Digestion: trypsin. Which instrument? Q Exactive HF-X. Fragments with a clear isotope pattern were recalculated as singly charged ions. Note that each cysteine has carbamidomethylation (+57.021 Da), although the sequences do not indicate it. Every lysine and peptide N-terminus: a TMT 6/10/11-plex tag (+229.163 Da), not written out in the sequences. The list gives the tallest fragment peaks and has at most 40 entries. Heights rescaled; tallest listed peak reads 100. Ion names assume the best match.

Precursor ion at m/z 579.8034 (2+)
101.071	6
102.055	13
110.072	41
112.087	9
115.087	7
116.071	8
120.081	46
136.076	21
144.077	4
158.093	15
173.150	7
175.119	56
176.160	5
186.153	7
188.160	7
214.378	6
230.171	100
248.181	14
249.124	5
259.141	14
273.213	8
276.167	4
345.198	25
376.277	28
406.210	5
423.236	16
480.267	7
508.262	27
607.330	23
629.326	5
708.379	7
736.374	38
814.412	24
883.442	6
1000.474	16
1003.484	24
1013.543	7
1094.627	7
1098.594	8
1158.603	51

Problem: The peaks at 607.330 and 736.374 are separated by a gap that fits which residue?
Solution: gap=129.044; residue=glutamate (E); residue mass=129.043

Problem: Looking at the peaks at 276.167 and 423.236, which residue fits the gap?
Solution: The residue mass of phenylalanine (F) is 147.068, which matches the gap of 147.069.

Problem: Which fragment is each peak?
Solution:
175.119	y1
276.167	y2
423.236	y3
814.412	y6
345.198	b1
508.262	b2
607.330	b3
736.374	b4
883.442	b5
158.093	y1-NH3
259.141	y2-NH3
406.210	y3-NH3
480.267	a2
708.379	a4
1158.603	p
249.124	int. FT
102.055	imm E
112.087	imm R-NH3
120.081	imm F
136.076	imm Y
230.171	whole tag

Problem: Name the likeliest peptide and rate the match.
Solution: DYVEFTR
Confidence: 99%